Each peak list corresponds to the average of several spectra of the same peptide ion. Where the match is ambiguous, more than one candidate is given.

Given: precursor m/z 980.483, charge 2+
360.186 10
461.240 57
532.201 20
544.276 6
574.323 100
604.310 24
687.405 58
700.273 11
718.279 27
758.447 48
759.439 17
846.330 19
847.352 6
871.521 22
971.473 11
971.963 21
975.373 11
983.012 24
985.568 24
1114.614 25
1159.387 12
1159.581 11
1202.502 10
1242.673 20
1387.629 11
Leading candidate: GMLDDWQENLAIITANR
Estimated probability: 0.99
Close rivals: none in contention
Chemical formula: C84H134N24O28S; Theoretical neutral mass: 1958.9520 Da; Cleavages seen: 9 of 16; Order taken from the database: G1-D5, T14-R17
Fragment matches: 574.323 [y5], 687.405 [y6], 461.240 [y4], 758.447 [y7], 718.279 [b6], 1114.614 [y10], 985.568 [y9], 871.521 [y8], 971.963 [precursor-NH3++], 532.201 [b5], 1242.673 [y11], 846.330 [b7], 759.439 [y7 isotope], 975.373 [b8], 971.473 [precursor-H2O++], 700.273 [b6-H2O], 1202.502 [b10]

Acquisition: This one is from Zea mays. Ion dissociation was performed by CID.